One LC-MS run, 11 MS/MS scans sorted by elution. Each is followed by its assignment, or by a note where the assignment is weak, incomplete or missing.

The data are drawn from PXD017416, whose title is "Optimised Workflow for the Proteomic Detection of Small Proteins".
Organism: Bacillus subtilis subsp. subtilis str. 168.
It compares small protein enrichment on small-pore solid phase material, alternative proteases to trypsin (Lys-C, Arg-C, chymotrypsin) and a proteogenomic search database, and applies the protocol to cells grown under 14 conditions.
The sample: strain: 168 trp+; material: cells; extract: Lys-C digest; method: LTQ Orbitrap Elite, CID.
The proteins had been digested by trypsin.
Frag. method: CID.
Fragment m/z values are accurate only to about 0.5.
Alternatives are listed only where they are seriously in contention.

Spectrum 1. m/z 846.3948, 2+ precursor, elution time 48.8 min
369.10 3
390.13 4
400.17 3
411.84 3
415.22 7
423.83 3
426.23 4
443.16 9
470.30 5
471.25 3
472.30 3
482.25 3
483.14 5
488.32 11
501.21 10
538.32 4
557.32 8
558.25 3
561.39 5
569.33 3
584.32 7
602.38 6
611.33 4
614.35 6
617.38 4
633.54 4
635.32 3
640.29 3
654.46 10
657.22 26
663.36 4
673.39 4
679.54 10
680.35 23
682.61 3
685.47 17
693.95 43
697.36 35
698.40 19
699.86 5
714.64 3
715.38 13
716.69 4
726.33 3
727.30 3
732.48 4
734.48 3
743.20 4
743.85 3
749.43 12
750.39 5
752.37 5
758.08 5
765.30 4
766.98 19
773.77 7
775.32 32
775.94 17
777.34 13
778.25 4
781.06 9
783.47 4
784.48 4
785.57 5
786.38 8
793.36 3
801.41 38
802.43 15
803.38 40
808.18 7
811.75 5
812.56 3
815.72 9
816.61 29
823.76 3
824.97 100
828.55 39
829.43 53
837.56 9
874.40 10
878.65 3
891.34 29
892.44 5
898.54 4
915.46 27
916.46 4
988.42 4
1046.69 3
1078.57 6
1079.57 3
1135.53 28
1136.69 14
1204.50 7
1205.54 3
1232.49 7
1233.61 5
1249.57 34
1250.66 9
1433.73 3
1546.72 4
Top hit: [+43.0058]-VYHNGYNPSENNIK
Confidence: leaning
Other possibilities: n/a
Neutral mass: 1690.775 Da
Peak assignments: a3 = 415.22; b3 = 443.16; y4-H2O = 470.30; y4 = 488.32; b4 = 557.32; b4 13C = 558.25; b5 = 614.35; y5 = 617.38; y12++ = 693.95; a6 = 749.43; y13++ = 775.32; b6 = 777.34; b6 13C = 778.25; y7-H2O = 783.47; y7 = 801.41; y7 13C = 802.43; prec-H2O++ = 837.56; b7-NH3 = 874.40; b7 = 891.34; b7 13C = 892.44; y8 = 915.46; y8 13C = 916.46; b8 = 988.42; y9 = 1078.57; y9 13C = 1079.57; y10 = 1135.53; y10 13C = 1136.69; b10 = 1204.50; b10 13C = 1205.54; y11 = 1249.57; y11 13C = 1250.66

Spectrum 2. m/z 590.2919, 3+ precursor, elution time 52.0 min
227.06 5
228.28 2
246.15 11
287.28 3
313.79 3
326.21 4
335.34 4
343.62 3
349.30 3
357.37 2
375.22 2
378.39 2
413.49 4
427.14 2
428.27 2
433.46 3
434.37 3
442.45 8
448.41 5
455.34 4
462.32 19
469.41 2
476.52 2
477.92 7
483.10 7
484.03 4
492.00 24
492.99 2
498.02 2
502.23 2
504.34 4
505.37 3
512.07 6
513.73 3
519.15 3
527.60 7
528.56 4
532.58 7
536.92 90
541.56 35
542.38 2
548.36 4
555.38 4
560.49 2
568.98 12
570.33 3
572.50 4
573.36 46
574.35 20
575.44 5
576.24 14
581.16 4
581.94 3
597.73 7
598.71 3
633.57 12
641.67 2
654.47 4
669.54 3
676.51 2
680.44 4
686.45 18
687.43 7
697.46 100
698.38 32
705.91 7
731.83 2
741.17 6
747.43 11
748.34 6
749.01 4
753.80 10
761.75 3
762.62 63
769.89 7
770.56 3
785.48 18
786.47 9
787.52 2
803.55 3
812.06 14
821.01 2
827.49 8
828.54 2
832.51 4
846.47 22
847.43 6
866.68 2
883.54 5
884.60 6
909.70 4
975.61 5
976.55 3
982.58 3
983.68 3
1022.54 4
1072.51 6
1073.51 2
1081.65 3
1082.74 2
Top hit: [+43.0058]-GGVRFHPEVNEEEVK
Confidence: leaning
Other possibilities: n/a
Neutral mass: 1767.854 Da
Peak assignments: y2 = 246.15; y3 = 375.22; b8++ = 462.32; y4 = 504.34; y9++ = 536.92; b14+++ = 541.56; b5 = 560.49; b10++ = 568.98; b11++ = 633.57; b6-NH3 = 680.44; b6 = 697.46; b6 13C = 698.38; y6 = 747.43; y6 13C = 748.34; b13-H2O++ or b13-NH3++ = 753.80; b13++ = 762.62; b14++ = 812.06; y7 = 846.47; y7 13C = 847.43; y8 = 975.61; y8 13C = 976.55; b9 = 1022.54; y9 = 1072.51; y9 13C = 1073.51

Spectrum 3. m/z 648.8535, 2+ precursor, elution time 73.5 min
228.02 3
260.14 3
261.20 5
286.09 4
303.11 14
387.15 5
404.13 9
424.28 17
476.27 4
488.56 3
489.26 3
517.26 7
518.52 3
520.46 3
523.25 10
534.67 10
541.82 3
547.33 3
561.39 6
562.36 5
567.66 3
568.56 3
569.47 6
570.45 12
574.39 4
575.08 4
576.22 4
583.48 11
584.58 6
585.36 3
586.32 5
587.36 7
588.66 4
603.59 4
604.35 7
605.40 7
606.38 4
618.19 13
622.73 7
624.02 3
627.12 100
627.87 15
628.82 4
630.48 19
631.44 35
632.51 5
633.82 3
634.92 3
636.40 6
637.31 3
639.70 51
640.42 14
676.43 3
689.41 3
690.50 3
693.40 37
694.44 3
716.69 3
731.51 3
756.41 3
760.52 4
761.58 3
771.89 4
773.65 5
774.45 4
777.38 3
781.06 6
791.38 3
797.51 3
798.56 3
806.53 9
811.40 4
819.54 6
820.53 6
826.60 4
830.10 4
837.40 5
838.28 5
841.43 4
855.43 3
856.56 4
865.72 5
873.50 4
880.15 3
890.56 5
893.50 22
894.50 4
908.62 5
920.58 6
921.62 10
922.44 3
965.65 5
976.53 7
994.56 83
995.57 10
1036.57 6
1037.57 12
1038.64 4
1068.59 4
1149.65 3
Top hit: MK[+43.0058]TSLGLVYGGK
Confidence: tentative
Other possibilities: [+43.0058]-MKTSLGLVYGGK (doubtful)
Source protein: D-alanine--D-alanine ligase (ddlA, A0A6M3Z7U9); Neutral mass: 1295.692 Da
Peak assignments, taking the likeliest candidate: y3 = 261.20; b2-NH3 = 286.09; b2 = 303.11; b3-NH3 = 387.15; b3 = 404.13; y4 = 424.28; y5 = 523.25; y11++ = 583.48; b5-H2O = 586.32; b5-NH3 = 587.36; b5 = 604.35; y6 = 636.40; y6 13C = 637.31; prec-H2O++ = 639.70; y7 = 693.40; y7 13C = 694.44; b7-H2O = 756.41; b7 = 774.45; y8 = 806.53; b8-H2O = 855.43; b8 = 873.50; y9 = 893.50; y9 13C = 894.50; y10-H2O = 976.53; y10 = 994.56; y10 13C = 995.57; b9 = 1036.57

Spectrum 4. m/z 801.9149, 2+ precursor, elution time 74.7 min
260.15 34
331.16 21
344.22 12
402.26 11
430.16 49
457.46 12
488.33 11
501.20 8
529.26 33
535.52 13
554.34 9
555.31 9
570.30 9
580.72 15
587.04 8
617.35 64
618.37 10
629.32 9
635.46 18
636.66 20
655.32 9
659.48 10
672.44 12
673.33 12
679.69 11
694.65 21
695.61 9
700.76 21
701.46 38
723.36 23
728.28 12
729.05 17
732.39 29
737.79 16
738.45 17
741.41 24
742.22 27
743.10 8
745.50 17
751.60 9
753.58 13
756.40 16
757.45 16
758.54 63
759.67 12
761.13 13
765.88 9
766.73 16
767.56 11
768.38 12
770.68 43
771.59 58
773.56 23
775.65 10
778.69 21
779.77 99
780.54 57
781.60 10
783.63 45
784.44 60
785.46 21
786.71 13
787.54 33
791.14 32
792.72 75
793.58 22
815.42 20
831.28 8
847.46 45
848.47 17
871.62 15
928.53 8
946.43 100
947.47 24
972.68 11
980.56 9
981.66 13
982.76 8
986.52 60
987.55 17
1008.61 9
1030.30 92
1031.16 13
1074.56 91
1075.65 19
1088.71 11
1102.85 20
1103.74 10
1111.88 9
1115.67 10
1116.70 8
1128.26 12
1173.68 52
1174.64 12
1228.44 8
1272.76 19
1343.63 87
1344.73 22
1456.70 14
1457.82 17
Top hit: [+57.0215]-ASDVVKVDDELDLK
Confidence: leaning
Other possibilities: n/a
Neutral mass: 1601.815 Da
Peak assignments: y2 = 260.15; b3 = 331.16; a4 = 402.26; b4 = 430.16; y4 = 488.33; a5 = 501.20; b5 = 529.26; y5 = 617.35; y5 13C = 618.37; a6 = 629.32; b13++ or y13-H2O++ = 729.05; y6 = 732.39; b7-H2O = 738.45; b7 = 756.40; prec-H2O++ = 792.72; y7 = 847.46; y7 13C = 848.47; y8 = 946.43; y8 13C = 947.47; b9 = 986.52; b9 13C = 987.55; y9 = 1074.56; y9 13C = 1075.65; b10 = 1115.67; b10 13C = 1116.70; y10 = 1173.68; y10 13C = 1174.64; y11 = 1272.76; b12 = 1343.63; b12 13C = 1344.73; b13 = 1456.70

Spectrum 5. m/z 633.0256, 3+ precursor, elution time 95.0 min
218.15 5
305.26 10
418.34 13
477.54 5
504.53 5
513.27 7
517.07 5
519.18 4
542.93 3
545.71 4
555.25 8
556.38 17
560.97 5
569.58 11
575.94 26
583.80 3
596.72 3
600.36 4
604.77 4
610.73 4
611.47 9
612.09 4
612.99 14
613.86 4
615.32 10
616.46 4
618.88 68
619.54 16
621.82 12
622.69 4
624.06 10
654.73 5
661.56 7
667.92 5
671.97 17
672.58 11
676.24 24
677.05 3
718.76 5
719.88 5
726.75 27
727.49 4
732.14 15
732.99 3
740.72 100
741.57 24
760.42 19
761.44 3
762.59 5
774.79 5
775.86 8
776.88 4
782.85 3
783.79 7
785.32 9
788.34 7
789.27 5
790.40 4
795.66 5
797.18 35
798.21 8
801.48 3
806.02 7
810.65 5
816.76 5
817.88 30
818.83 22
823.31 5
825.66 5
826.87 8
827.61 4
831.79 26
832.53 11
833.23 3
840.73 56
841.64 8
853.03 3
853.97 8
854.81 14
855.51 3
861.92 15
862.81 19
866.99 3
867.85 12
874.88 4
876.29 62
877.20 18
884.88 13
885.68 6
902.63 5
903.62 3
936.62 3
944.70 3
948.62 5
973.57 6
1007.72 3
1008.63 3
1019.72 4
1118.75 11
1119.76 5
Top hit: [+43.0058]-ERLQRLNALVNEISAK
Confidence: leaning
Other possibilities: n/a
Neutral mass: 1896.055 Da
Peak assignments: y2 = 218.15; y3 = 305.26; y4 = 418.34; b9++ = 569.58; y15+++ = 575.94; b10++ = 618.88; y6 = 661.56; b11++ = 676.24; b12++ = 740.72; y7 = 760.42; y7 13C = 761.44; y14++ = 785.32; b13++ = 797.18; b14-H2O++ = 831.79; b14++ = 840.73; b15++ = 876.29; y9 = 944.70

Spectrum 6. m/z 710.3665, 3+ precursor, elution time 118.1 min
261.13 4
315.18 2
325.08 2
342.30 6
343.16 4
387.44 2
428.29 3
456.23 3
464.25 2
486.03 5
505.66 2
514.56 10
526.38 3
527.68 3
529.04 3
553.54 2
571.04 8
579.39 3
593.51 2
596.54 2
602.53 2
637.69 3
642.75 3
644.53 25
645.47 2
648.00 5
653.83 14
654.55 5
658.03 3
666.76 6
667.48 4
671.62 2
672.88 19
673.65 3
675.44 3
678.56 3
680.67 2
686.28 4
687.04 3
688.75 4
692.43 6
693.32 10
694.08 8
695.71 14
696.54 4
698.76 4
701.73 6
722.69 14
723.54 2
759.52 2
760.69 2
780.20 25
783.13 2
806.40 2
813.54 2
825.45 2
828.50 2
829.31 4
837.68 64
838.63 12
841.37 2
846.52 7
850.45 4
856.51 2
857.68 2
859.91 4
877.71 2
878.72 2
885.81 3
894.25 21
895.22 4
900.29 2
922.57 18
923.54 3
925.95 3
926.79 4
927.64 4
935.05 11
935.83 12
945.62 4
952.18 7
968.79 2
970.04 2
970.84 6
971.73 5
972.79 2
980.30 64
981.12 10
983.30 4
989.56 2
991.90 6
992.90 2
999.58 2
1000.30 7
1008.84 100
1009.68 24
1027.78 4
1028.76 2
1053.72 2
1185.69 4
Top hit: IGN[+0.9840]GLDDGVFLGPVIREDNK
Confidence: fairly confident
Other possibilities: n/a
Mods: deamidation on N3; Chemical formula: C93H149N25O32; Theoretical neutral mass: 2128.0800 Da; Share of listed intensity explained: 55%; Source protein: Malonate-semialdehyde dehydrogenase (iolA, P42412); Neutral mass: 2128.078 Da; Order taken from the database: G8-V9, L11-D18, N19-K20
Peak assignments: y2 = 261.13; b5 = 456.23; y9++ or y14-H2O+++ = 514.56; y10++ = 571.04; y11++ = 644.53; y18+++ = 653.83; y19+++ = 672.88; b7 = 686.28; y13++ = 722.69; y14++ = 780.20; y15++ = 837.68; y16++ = 894.25; y17++ = 922.57; b18++ = 935.05; y18++ = 980.30; b10 = 989.56; y19++ = 1008.84

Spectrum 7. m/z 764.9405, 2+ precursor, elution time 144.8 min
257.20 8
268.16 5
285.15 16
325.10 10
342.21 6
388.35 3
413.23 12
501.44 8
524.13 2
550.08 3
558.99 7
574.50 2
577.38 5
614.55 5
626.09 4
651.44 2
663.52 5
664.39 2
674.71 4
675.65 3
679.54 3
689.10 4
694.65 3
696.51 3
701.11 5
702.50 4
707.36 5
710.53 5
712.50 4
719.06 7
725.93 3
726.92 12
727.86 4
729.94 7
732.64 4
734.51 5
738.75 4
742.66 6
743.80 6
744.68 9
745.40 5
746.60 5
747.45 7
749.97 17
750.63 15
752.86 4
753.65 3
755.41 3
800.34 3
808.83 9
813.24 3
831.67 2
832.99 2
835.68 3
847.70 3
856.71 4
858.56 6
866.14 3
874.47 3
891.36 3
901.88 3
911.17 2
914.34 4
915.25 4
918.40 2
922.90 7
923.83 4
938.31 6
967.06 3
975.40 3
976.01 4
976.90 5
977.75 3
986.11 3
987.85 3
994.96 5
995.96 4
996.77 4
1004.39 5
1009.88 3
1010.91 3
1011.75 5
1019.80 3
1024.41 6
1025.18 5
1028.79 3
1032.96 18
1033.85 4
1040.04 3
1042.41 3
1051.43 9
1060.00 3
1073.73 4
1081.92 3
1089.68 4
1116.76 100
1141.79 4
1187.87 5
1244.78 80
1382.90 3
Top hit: [+57.0215]-NLGAPYELLLQIK
Confidence: leaning
Other possibilities: n/a
Neutral mass: 1527.866 Da
Peak assignments: a2 = 257.20; b2-NH3 = 268.16; b2 = 285.15; b3-NH3 = 325.10; b3 = 342.21; y3 = 388.35; b4 = 413.23; y4 = 501.44; y5 = 614.55; y6-NH3 = 710.53; y9 = 1116.76; b10 = 1141.79; y11 = 1244.78; b12 = 1382.90

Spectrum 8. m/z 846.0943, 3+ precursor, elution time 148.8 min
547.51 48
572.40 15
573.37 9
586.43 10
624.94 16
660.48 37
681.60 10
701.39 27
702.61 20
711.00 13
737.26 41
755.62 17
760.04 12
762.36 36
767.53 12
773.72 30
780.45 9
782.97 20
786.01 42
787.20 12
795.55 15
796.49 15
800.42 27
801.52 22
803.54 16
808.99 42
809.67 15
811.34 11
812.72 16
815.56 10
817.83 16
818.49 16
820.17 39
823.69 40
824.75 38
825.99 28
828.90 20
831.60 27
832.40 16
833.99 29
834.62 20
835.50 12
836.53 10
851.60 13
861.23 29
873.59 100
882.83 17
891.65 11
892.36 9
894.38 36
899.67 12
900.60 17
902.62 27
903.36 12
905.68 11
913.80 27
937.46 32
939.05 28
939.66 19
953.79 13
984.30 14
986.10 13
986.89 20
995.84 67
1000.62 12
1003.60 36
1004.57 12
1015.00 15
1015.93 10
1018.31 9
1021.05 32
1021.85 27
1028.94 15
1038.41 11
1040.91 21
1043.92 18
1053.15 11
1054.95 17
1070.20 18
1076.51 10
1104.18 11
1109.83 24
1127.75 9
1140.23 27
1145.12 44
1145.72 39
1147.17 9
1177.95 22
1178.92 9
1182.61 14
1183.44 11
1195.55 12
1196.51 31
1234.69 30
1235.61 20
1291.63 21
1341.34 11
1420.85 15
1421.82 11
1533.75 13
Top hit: [+43.0058]-EYDTNAPISKEELTELLDLATK
Confidence: leaning
Other possibilities: n/a
Neutral mass: 2535.261 Da
Peak assignments: y5 = 547.51; y6 = 660.48; b12++ = 711.00; b6 = 737.26; b13++ = 767.53; y7 = 773.72; y14++ = 795.55; b14-H2O++ = 808.99; b15-H2O++ = 873.59; y16++ = 900.60; y8 = 902.62; b16++ = 939.05; b17++ = 995.84; y9 = 1003.60; y9 13C = 1004.57; b18++ = 1053.15; b19++ = 1109.83; b20++ = 1145.12; y21++ = 1182.61; b21++ = 1195.55; b11 = 1291.63; b13 = 1533.75

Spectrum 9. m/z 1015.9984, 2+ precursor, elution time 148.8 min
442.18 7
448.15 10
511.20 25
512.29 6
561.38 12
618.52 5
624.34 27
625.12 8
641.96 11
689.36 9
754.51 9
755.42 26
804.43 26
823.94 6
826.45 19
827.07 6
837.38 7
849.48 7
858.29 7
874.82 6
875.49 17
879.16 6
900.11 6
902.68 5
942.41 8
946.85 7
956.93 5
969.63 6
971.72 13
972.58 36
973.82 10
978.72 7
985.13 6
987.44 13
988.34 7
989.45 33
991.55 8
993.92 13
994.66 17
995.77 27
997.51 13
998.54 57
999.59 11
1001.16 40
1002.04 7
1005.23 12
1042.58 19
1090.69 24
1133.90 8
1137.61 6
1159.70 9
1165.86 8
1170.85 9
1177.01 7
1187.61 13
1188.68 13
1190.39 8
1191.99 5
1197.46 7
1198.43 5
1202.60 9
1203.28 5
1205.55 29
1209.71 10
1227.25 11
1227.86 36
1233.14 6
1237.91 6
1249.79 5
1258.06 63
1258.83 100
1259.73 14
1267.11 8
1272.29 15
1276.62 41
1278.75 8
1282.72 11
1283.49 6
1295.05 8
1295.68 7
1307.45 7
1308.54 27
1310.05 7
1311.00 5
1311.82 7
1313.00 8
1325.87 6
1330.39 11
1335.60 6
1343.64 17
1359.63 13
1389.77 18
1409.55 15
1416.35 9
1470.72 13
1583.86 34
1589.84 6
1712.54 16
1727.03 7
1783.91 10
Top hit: [+43.0058]-DAVISLLADTNADQIEGDK
Confidence: fairly confident
Other possibilities: n/a
Mods: carbamylation on the N-terminus; Chemical formula: C84H139N23O35; Theoretical neutral mass: 2029.9804 Da; Share of listed intensity explained: 35%; Source protein: Flagellar protein FliL (fliL, P23452); Neutral mass: 2029.982 Da; Order taken from the database: D1-I4, S5-L6, E16-K19
Peak assignments: b4 = 442.18; y4 = 448.15; b5-H2O = 511.20; b5-H2O 13C = 512.29; y5 = 561.38; b6-H2O = 624.34; y6 = 689.36; b7 = 755.42; y7 = 804.43; b8 = 826.45; y8-NH3 = 858.29; y8 = 875.49; y9 = 989.45; b10 = 1042.58; y10 = 1090.69; y11-H2O = 1187.61; y11-H2O 13C = 1188.68; y11 = 1205.55; b12-H2O = 1209.71; b12 = 1227.86; y12 = 1276.62; b13-NH3 = 1325.87; y13 = 1389.77; b14 = 1470.72; b15 = 1583.86; y15 = 1589.84; y17-H2O = 1783.91

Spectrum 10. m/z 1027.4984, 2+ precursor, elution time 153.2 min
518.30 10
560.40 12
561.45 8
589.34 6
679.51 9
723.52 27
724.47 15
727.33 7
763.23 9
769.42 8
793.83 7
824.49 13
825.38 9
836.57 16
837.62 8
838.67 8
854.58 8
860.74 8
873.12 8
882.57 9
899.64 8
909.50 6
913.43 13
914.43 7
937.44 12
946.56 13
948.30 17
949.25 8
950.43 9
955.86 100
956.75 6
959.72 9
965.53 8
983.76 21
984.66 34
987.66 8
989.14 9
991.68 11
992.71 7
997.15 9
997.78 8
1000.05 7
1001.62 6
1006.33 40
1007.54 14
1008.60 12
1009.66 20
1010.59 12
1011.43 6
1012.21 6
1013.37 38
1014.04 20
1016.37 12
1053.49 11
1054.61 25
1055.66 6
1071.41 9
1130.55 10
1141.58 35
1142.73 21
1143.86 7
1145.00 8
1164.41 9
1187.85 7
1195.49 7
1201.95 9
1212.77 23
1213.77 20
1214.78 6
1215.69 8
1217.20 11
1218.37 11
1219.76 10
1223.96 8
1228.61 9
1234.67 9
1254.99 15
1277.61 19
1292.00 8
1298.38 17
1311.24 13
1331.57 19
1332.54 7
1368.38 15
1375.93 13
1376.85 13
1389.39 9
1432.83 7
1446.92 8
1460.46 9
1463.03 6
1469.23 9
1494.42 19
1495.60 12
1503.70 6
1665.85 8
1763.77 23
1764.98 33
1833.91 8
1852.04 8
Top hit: [+43.0058]-TFGAGDSYASAFIYGLVSGK
Confidence: fairly confident
Other possibilities: n/a
Mods: carbamylation on the N-terminus; Chemical formula: C94H136N22O30; Theoretical neutral mass: 2052.9793 Da; Share of listed intensity explained: 35%; Source protein: 5-dehydro-2-deoxygluconokinase (iolC, P42414); Neutral mass: 2052.982 Da; Order taken from the database: F2-S7, G15-V17, S18-K20
Peak assignments: y6 = 560.40; b7 or y13-H2O++ = 679.51; y7 = 723.52; y7 13C = 724.47; y8 = 836.57; y8 13C = 837.62; b9 = 913.43; b9 13C = 914.43; y19++ = 955.86; y9-H2O = 965.53; y9 = 983.76; b11-H2O = 1053.49; y10 = 1054.61; y10 13C = 1055.66; b11 = 1071.41; y11 = 1141.58; y11 13C = 1142.73; y12 = 1212.77; y12 13C = 1213.77; b13 = 1331.57; b13 13C = 1332.54; y13 = 1375.93; y13 13C = 1376.85; b17 = 1763.77

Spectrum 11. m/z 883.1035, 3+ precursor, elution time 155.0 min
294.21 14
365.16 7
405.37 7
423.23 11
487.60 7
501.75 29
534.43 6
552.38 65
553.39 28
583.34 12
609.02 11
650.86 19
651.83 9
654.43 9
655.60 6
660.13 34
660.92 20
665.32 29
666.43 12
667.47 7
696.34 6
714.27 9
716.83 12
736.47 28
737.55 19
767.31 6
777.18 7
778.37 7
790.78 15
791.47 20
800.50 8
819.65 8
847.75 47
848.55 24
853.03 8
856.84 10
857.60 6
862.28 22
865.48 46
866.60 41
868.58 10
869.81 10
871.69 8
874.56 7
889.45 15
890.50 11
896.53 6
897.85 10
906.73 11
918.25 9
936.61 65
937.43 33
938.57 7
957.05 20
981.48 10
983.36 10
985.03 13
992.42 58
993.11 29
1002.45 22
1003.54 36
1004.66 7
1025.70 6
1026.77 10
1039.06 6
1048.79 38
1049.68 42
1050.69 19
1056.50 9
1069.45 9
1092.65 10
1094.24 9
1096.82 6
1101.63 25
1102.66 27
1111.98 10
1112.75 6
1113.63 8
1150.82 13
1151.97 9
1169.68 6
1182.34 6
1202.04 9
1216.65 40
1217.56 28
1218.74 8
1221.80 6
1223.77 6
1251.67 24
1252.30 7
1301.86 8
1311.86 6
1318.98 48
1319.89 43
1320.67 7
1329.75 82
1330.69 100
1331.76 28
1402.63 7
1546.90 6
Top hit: [+43.0058]-EERMENGIVDLPATLAEALEEFK
Confidence: tentative
Other possibilities: n/a
Neutral mass: 2646.289 Da
Peak assignments: y2 = 294.21; y3-H2O = 405.37; y3 = 423.23; b8++ = 501.75; y4-H2O = 534.43; y4 = 552.38; y4 13C = 553.39; b10++ = 609.02; y12++ = 660.13; y5 or b11++ = 665.32; b12++ = 714.27; y13++ = 716.83; y6 = 736.47; b15-H2O++ = 847.75; b15++ = 856.84; y7 = 865.48; b7 = 889.45; b7 13C = 890.50; y8 = 936.61; y8 13C = 937.43; b18++ = 992.42; b8 = 1002.45; b19++ = 1048.79; y9 = 1049.68; y9 13C = 1050.69; b9 = 1101.63; y10 = 1150.82; y10 13C = 1151.97; b10 = 1216.65; b10 13C = 1217.56; y11 = 1221.80; y12 = 1318.98; y12 13C = 1319.89; b11 = 1329.75; y14 = 1546.90